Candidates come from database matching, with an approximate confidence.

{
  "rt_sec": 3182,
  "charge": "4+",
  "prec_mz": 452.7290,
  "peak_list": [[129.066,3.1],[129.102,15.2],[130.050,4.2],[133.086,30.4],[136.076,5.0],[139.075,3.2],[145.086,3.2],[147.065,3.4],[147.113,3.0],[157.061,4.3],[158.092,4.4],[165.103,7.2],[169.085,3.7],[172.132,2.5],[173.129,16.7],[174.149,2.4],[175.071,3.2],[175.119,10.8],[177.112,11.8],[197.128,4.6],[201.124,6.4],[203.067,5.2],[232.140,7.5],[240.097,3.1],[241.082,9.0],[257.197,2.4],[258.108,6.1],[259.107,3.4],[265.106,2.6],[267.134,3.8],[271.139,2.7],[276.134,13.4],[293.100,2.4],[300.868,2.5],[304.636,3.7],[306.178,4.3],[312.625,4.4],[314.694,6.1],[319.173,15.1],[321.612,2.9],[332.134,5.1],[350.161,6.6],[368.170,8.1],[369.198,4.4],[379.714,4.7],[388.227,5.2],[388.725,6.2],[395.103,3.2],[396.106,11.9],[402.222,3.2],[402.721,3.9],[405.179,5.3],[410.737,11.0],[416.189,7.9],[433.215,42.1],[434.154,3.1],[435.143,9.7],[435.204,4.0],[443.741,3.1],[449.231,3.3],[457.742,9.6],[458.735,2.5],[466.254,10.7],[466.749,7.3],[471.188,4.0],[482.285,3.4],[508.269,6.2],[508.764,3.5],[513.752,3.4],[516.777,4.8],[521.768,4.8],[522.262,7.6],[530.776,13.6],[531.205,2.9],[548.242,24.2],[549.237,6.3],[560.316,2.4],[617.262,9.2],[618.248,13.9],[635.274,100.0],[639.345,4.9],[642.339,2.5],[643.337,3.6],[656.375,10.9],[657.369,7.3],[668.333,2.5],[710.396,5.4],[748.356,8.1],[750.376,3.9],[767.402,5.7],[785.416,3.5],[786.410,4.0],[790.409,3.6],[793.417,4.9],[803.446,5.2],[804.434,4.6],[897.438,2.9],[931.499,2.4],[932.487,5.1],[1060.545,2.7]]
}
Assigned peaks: y1 (175.119); y2 (232.140); y3 (319.173); y4 (433.215); y5 (548.242); y6 (635.274); y7 (748.356); b2 (257.197); b2++ (129.102); b6 (656.375); b7 (803.446); b7++ (402.222); b8 (931.499); b8++ (466.254); b9 (1060.545); b9++ (530.776); y1-NH3 (158.092); y4-NH3 (416.189); y6-H2O (617.262); y6-NH3 (618.248); b6-NH3 (639.345); b7-NH3 (786.410); b8-NH3++ (457.742); b9-H2O++ (521.768); b9-NH3++ (522.262); internal IS-CO (173.129); internal SN[+0.9840]-CO (175.071); internal IS (201.124); internal SN[+0.9840] (203.067); internal QE-H2O (240.097); internal QE (258.108); internal NGV (271.139); internal FQ (276.134); internal FQE (405.179)
Proposed sequence: KKENGVFQEISN[+0.9840]NSGR 0.98
Modified residues: deamidation on N12
Chemical formula: C75H122N24O28
Error: +0.5 ppm
Share of listed intensity explained: 55%
Backbone bonds with an ion: 11 of 15
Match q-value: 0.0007
Measured neutral mass: 1806.887 Da
Stretches of unproven order: E3-V6

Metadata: Organism: Cricetulus griseus. The study characterises the cell surface proteome (surfaceome) of Chinese hamster ovary (CHO) production cells by cell surface capture of N-glycoproteins, combined with mRNA expression data, to find growth and survival signaling receptors and ligands. It is a descriptive inventory without experimental groups. Conditions of this sample: strain: CHO cells; material: cells; extract: cell surface capture N-glycopeptides (biotin hydrazide, streptavidin, PNGaseF release). Protease used: trypsin. MS used: Q Exactive HF-X.